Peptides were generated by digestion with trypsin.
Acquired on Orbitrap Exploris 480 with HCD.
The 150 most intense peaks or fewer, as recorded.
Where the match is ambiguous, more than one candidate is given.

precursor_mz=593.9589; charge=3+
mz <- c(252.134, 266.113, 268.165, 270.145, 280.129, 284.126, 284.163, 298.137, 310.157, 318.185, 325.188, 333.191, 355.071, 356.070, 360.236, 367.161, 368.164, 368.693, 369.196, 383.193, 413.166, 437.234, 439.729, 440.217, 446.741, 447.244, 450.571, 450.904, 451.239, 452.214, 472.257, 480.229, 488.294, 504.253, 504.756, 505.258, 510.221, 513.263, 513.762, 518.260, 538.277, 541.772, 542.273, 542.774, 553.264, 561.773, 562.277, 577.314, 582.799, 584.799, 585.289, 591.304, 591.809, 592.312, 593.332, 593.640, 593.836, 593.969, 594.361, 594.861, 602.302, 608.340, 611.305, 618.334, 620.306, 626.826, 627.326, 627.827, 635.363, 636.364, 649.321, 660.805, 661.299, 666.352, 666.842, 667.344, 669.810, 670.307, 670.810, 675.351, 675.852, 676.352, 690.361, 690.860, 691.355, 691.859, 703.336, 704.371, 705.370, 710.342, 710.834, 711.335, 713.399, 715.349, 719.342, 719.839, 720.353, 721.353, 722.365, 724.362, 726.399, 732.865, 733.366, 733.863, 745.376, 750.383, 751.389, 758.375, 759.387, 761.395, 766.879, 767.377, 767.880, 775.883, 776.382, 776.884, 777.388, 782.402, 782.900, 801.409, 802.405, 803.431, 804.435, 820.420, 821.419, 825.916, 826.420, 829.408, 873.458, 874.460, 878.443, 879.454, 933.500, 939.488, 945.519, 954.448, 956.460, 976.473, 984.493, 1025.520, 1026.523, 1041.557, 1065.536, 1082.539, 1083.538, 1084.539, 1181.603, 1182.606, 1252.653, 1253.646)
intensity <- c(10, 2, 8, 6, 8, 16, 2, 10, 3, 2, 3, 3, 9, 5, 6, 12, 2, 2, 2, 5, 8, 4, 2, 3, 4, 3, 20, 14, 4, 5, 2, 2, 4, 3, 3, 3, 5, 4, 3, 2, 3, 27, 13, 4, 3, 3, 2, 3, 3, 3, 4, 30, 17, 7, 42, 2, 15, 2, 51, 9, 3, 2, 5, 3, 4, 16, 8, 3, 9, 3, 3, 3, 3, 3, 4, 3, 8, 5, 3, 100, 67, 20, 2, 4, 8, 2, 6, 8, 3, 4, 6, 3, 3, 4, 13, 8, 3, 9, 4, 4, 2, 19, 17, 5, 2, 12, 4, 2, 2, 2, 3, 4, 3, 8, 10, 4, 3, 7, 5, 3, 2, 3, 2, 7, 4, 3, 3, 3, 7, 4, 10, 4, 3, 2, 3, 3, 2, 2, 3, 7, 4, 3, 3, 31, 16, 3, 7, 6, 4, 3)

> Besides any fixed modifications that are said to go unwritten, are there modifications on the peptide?
No modification to report.

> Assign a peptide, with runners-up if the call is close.
ESVDPAVGFQDFQGRK 99%

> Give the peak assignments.
int(PAV) at 268.165, int(DPA) at 284.126, b3-H2O at 298.137, y5++ at 318.185, int(PAVG) at 325.188, y3 at 360.236, int(VDPA) at 383.193, b4-H2O at 413.166, y7++ at 439.729, int(PAVGF) at 472.257, y4 at 488.294, y8-H2O++ at 504.253, y8-H2O++ iso1 at 504.756, y8-H2O++ iso2 at 505.258, b5-H2O at 510.221, y8++ at 513.263, y8++ iso1 at 513.762, y9++ at 541.772, y9++ iso1 at 542.273, y9++ iso2 at 542.774, y10-NH3++ at 582.799, y10++ at 591.304, y10++ iso1 at 591.809, y10++ iso2 at 592.312, y5-NH3 at 618.334, y11++ at 626.826, y11++ iso1 at 627.326, y11++ iso2 at 627.827, y5 at 635.363, y5 iso1 at 636.364, y12-H2O++ at 666.352, y12-NH3++ at 666.842, y12-NH3++ iso1 at 667.344, y12++ at 675.351, y12++ iso1 at 675.852, y12++ iso2 at 676.352, y13++ at 732.865, y13++ iso1 at 733.366, y13++ iso2 at 733.863, y6 at 750.383, y6 iso1 at 751.389, y14++ at 782.402, y14++ iso1 at 782.900, y15++ at 825.916, y15++ iso1 at 826.420, y7 at 878.443, y7 iso1 at 879.454, y8 at 1025.520, y8 iso1 at 1026.523, y9 at 1082.539, y9 iso1 at 1083.538, y9 iso2 at 1084.539, y10 at 1181.603, y10 iso1 at 1182.606, y11 at 1252.653, y11 iso1 at 1253.646

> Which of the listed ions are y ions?
y3, y4, y5, y6, y7, y8, y9, y10, y11, y12, y13, y14 and y15.

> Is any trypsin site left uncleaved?
The enzyme failed to cut after R15, giving a count of 1.